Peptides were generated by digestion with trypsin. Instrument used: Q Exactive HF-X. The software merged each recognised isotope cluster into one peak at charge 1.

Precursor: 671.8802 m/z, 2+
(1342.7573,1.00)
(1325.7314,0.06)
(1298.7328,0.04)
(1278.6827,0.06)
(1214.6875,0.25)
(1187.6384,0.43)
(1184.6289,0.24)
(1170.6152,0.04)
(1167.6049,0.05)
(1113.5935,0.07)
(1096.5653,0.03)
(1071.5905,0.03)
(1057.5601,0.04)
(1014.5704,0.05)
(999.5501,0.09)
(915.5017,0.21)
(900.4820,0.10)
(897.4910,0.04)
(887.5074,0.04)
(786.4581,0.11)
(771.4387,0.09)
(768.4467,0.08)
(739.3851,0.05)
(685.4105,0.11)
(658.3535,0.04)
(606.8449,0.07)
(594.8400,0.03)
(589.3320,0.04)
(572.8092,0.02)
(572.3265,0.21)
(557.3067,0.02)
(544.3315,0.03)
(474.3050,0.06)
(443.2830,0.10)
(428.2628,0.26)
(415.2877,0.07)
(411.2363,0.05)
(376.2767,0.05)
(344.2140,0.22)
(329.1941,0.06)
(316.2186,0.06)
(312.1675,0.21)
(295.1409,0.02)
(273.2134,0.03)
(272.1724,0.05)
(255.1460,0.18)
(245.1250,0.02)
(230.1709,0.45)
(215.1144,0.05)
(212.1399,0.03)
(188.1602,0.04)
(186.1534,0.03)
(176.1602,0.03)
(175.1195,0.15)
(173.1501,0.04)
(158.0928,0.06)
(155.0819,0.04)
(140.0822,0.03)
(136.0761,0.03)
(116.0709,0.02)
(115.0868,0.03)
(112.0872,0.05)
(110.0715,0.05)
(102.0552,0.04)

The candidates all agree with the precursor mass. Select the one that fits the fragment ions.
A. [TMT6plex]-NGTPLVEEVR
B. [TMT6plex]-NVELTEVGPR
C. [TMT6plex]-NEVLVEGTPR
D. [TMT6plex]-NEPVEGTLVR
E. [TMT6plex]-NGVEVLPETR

Option B, [TMT6plex]-NVELTEVGPR.

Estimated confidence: confident, 99%
Fragment annotation: 175.1195 [y1 +R], 272.1724 [y2 +P], 329.1941 [y3 +G], 428.2628 [y4 +V], 557.3067 [y5 +E], 658.3535 [y6 +T], 771.4387 [y7 +L], 900.4820 [y8 +E], 999.5501 [y9 +V], 344.2140 [b1 +[TMT6plex]-N], 443.2830 [b2 +V], 572.3265 [b3 +E], 685.4105 [b4 +L], 786.4581 [b5 +T], 915.5017 [b6 +E], 1014.5704 [b7 +V], 1071.5905 [b8 +G], 158.0928 [y1-17], 255.1460 [y2-17], 312.1675 [y3-17], 411.2363 [y4-17], 768.4467 [b5-18], 897.4910 [b6-18], 316.2186 [a1], 415.2877 [a2], 544.3315 [a3], 887.5074 [a6], 1342.7573 [prec], 155.0819 [int GP], 102.0552 [E immonium], 112.0872 [R-17 immonium], 230.1709 [cleaved tag]